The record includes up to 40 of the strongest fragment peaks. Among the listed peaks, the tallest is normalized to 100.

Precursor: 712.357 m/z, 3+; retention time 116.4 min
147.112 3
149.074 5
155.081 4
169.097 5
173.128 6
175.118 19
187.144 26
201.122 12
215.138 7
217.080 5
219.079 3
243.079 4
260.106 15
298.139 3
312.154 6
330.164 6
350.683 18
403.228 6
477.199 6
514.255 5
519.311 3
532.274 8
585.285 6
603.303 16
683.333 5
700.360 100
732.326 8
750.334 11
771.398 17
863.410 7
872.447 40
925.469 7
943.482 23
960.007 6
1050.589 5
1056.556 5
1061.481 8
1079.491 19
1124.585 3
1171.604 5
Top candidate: ISETTAM[Oxidation]ITDIATAPAEIDR, almost certain, 99%
Elemental formula: C89H151N23O35S
Calculated monoisotopic mass: 2134.0464 Da
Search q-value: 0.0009
Source protein: Pyruvate decarboxylase isozyme 1 (PDC1, P06169)
Residues: 132-151
Measured neutral mass: 2134.049 Da
Termini: one end was not made by the enzyme
Order taken from the database: I1-S2, T4-A6, P15-A16, I18-D19
Assigned peaks: 169.10 int. AP, 173.13 a2, 175.12 y1, 187.14 int. IT-CO, 201.12 b2, 215.14 int. IT, 217.08 int. SE, 219.08 int. AM[Oxidation], 298.14 int. PAE, 312.15 b3-H2O, 330.16 b3, 350.68 y6++, 403.23 y3, 477.20 int. M[Oxidation]ITD, 514.26 b5-H2O, 532.27 y4, 585.29 b6-H2O, 603.30 b6, 683.33 y6-NH3, 700.36 y6, 732.33 b7-H2O, 750.33 b7, 771.40 y7, 863.41 b8, 872.45 y8, 925.47 y9-H2O, 943.48 y9, 1056.56 y10, 1061.48 b10-H2O, 1079.49 b10, 1171.60 y11

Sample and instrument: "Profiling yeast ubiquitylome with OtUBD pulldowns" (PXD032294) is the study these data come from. The material is from Saccharomyces cerevisiae. Conditions of this sample: material: whole cell lysate, affinity pulldown eluate; medium: YPD; time: mid-exponential phase. Enzyme used for proteolysis: trypsin. Spectrometer: Q Exactive.